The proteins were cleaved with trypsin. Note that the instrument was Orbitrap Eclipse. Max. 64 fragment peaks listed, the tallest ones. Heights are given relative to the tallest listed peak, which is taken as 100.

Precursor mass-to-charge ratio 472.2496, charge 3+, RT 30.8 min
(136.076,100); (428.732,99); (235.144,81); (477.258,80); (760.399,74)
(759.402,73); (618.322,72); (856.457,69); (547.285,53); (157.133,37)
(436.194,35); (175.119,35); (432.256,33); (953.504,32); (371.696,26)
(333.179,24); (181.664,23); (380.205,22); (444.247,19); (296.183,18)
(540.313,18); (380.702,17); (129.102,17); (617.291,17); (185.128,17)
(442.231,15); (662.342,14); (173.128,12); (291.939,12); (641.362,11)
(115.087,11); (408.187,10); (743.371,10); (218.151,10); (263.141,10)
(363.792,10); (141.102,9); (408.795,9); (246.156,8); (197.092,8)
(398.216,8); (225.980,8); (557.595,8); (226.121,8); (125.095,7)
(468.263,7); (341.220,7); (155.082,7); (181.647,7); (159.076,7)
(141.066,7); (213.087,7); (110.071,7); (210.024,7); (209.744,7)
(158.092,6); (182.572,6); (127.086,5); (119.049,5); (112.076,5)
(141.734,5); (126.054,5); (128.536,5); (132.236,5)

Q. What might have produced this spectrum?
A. YVGAAPPPGHGVHR
How sure: secure, 99%

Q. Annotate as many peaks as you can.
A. 136.08 Imm-Y; 428.73 y8(2+); 235.14 a2; 477.26 y9(2+); 759.40 y7; 856.46 y8; 175.12 y1; 953.50 y9; 371.70 y7-NH3(2+); 380.21 y7(2+); 662.34 y6; 263.14 b2; 226.12 y4-NH3(2+); 468.26 y4; 155.08 int PG; 110.07 Imm-H; 158.09 y1-NH3; 127.09 int PG-CO

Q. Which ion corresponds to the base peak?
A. m/z 136.076 is assigned as Imm-Y, that is, the immonium ion of tyrosine.

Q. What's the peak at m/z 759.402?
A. m/z 759.402 corresponds to y7, i.e. the last 7 residues (PGHGVHR), charge 1+.

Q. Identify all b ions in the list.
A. b2.

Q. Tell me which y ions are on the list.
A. y1, y4, y6, y7, y8 and y9.